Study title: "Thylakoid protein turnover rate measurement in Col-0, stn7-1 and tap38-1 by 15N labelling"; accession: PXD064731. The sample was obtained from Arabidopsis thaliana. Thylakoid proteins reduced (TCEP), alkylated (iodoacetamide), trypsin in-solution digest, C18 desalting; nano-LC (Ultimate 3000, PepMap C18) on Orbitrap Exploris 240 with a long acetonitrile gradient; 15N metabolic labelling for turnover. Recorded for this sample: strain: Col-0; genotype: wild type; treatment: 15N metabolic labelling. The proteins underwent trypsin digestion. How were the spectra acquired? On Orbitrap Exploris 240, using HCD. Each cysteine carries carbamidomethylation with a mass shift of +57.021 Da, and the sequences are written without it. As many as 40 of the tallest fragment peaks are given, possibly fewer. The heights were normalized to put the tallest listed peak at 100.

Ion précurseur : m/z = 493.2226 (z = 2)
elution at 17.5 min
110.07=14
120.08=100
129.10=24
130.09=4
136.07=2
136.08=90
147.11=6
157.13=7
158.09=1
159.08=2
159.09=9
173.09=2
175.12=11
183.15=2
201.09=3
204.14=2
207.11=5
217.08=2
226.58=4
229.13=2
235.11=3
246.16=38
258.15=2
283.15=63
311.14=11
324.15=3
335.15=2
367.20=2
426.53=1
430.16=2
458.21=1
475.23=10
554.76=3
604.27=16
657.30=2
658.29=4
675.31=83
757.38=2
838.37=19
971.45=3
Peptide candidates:
1. FYAENDAR - confident, 99%
Elemental formula: C43H60N12O15; Theoretical neutral mass: 984.4301 Da; Mass error: +0.5 ppm; Bond coverage: 6 of 7; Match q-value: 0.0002; Precursor neutral mass: 984.431 Da; Order taken from the database: N5-D6
What each peak is:
- immonium F, 120.08
- immonium Y, 136.08
- y6, 675.31
- a2, 283.15
- y2, 246.16
- y7, 838.37
- y5, 604.27
- y1, 175.12
- b2, 311.14
- y4, 475.23
- int(YA-CO), 207.11
- y6-NH3, 658.29
- int(YA), 235.11
- int(AE), 201.09
- y6-H2O, 657.30
- int(AEND), 430.16
- y2-NH3, 229.13
- int(AE-CO), 173.09
- y1-NH3, 158.09